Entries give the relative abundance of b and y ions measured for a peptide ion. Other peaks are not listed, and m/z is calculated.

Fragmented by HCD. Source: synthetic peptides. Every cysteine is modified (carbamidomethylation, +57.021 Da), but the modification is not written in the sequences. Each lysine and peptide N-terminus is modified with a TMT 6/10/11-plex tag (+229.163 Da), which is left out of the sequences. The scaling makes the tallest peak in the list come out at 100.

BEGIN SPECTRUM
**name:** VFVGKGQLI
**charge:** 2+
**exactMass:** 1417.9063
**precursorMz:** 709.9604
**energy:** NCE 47
#m/e	rel_int	label
132.10	2	y(1)
245.19	2	y(2)
329.24	100	b(1)
472.31	4	y(7)^2
476.31	58	b(2)
495.33	3	b(5)^2
523.84	3	b(6)^2
575.38	17	b(3)
587.87	3	b(7)^2
632.40	9	b(4)
787.52	3	y(5)
844.55	7	y(6)
943.61	3	y(7)
1090.68	2	y(8)
END SPECTRUM

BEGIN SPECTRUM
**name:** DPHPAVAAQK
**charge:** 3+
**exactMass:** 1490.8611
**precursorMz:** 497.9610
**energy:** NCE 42
#m/e	rel_int	label
290.16	35	b(3)^2
338.68	8	b(4)^2
345.20	100	b(1)
374.20	22	b(5)^2
376.28	40	y(1)
442.25	18	b(2)
504.33	24	y(2)
575.37	25	y(3)
579.31	64	b(3)
646.41	37	y(4)
745.48	11	y(5)
816.51	7	y(6)
913.57	8	y(7)
END SPECTRUM

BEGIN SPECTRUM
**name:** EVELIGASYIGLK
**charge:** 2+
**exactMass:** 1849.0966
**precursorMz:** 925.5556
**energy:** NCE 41
#m/e	rel_int	label
359.21	65	b(1)
376.28	57	y(1)
458.28	27	b(2)
489.36	13	y(2)
546.38	38	y(3)
587.32	100	b(3)
659.47	13	y(4)
700.41	53	b(4)
746.45	3	y(12)^2
813.49	25	b(5)
822.53	6	y(5)
870.51	17	b(6)
909.56	8	y(6)
941.55	10	b(7)
980.60	5	y(7)
1028.58	9	b(8)
1037.62	12	y(8)
1150.70	2	y(9)
END SPECTRUM